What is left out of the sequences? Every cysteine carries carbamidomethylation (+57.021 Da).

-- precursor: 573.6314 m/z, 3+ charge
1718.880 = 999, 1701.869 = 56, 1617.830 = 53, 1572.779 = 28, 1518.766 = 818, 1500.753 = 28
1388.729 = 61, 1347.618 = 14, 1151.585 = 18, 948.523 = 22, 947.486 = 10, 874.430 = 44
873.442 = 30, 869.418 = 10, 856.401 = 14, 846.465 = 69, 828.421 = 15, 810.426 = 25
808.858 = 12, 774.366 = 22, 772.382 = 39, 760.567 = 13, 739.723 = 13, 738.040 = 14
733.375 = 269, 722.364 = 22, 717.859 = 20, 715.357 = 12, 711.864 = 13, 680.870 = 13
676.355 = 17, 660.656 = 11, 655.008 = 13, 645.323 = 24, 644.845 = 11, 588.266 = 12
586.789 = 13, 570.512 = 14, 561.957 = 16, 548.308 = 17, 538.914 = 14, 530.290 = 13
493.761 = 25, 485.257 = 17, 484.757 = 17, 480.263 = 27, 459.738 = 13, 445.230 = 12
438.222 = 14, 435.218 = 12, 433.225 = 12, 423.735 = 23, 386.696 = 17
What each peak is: b(7)++ 386.696, y(7)++ 423.735, b(9)-H2O++ 484.757, b(9)-H2O++ 13C 485.257, b(9)++ 493.761, y(4)-NH3 530.290, b(11)++ 586.789, y(5) 676.355, y(6)-H2O 715.357, b(13)++ 722.364, y(6) 733.375, b(7) 772.382, y(7) 846.465, b(8) 873.442, y(10) 1151.585, y(13)-H2O 1500.753, y(13) 1518.766, b(14) 1572.779, y(14) 1617.830, parent 1718.880
Sequence: TVMVHGFTLGEK(+86.04)GEK
ID confidence: 85%
Alternative assignments: none found
Modifications: hydroxyisobutyrylation on K12 | Calculated monoisotopic mass: 1717.8709 Da | Mass error: +0.9 ppm | Explained intensity: 80% | Bonds covered: 10 of 14 | Neutral mass: 1717.872 Da

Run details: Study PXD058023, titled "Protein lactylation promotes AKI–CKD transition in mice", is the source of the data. The biological material was derived from Mus musculus. Experimental condition: material: kidney. The enzyme used for digestion was trypsin. MS used: timsTOF Pro. These are deconvoluted peaks, so an ion of higher charge, the precursor included, can appear at its 1+ m/z.